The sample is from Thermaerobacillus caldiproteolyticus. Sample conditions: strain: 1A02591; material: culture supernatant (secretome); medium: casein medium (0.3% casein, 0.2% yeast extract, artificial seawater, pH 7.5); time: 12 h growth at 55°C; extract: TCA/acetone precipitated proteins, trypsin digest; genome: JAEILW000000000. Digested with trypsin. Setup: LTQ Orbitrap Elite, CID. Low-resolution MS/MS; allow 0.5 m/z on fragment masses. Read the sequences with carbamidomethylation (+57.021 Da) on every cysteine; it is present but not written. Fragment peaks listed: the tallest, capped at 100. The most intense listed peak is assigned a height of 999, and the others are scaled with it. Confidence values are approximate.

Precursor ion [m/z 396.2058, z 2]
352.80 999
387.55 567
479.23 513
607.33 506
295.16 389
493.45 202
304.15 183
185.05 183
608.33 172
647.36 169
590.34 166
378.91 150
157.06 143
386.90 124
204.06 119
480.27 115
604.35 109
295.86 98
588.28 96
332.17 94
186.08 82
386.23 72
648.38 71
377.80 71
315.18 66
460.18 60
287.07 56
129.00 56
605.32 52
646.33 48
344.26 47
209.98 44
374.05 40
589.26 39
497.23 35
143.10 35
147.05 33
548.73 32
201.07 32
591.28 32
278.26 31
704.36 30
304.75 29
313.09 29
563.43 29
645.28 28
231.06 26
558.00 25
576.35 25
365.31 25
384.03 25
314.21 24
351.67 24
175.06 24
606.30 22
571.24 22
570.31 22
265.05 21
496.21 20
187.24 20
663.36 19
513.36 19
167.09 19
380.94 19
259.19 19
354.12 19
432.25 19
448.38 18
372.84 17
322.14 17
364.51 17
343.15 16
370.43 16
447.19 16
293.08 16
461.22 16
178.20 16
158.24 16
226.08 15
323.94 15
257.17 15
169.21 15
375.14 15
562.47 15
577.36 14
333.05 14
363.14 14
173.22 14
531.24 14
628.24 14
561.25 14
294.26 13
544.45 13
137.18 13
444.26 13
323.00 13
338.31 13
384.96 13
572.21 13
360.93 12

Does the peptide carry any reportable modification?
No.

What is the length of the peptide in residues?
Residues: 7.

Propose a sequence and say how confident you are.
SPQFQGK (near certain)

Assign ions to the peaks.
y1 = 147.05 | a2 = 157.06 | b2 = 185.05 | y2 = 204.06 | b3-H2O = 295.16 | y5(2+) = 304.15 | b3 = 313.09 | y3-NH3 = 315.18 | y3 = 332.17 | y6(2+) = 352.80 | prec-H2O(2+) = 387.55 | b4 = 460.18 | y4 = 479.23 | y4 iso1 = 480.27 | b5-H2O = 570.31 | b5-NH3 = 571.24 | b5 = 588.28 | y5-NH3 = 590.34 | y5-NH3 iso1 = 591.28 | y5 = 607.33 | y5 iso1 = 608.33 | b6 = 645.28 | y6 = 704.36

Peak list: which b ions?
b2, b3, b4, b5 and b6.